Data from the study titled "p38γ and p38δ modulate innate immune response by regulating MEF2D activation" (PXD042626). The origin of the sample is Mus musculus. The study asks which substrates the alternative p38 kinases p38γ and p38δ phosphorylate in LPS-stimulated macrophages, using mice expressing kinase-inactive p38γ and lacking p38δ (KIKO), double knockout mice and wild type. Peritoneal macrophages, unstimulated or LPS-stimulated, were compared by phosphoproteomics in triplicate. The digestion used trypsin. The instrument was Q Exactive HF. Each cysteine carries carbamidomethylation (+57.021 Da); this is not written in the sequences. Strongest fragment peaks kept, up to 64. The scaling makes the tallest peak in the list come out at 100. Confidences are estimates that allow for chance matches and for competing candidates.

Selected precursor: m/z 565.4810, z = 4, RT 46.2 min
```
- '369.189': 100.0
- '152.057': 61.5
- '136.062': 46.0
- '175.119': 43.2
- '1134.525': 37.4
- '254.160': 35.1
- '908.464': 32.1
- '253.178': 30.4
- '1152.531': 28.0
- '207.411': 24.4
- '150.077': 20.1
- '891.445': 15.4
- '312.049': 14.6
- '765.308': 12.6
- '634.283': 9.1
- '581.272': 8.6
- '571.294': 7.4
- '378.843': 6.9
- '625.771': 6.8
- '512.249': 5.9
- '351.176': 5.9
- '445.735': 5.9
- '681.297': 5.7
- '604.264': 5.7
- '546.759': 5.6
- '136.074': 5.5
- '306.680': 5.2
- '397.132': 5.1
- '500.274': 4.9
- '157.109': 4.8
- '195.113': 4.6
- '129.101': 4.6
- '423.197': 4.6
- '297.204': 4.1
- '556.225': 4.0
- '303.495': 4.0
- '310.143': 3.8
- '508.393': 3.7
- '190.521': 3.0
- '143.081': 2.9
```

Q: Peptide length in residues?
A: Length: 17 residues.

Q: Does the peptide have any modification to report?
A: Yes, namely phosphorylation on S6.

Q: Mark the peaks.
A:
| m/z | ion |
|---|---|
| 175.119 | y1 |
| 908.464 | y6 |
| 303.495 | y6+++ |
| 512.249 | y7++ |
| 1152.531 | y8 |
| 634.283 | y9++ |
| 423.197 | y9+++ |
| 254.160 | b2 |
| 369.189 | b3 |
| 581.272 | b5 |
| 157.109 | y1-H2O |
| 891.445 | y6-NH3 |
| 445.735 | y6-H2O++ |
| 1134.525 | y8-H2O |
| 625.771 | y9-NH3++ |
| 351.176 | b3-H2O |
| 765.308 | b7-H3PO4 |
| 571.294 | int ERER |
| 136.074 | imm(Y) |

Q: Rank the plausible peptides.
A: RPDPDS(ph)DEDEDYERERR
ID confidence: very high, 99%

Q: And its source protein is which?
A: Splicing factor 45 (Rbm17, Q8JZX4), residues 150 to 166.

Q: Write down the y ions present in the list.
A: y1, y6, y7, y8 and y9.

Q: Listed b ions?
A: b2, b3 and b5.

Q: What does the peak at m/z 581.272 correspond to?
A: The ion at m/z 581.272 is b5, corresponding to the first 5 residues (RPDPD), charge 1+.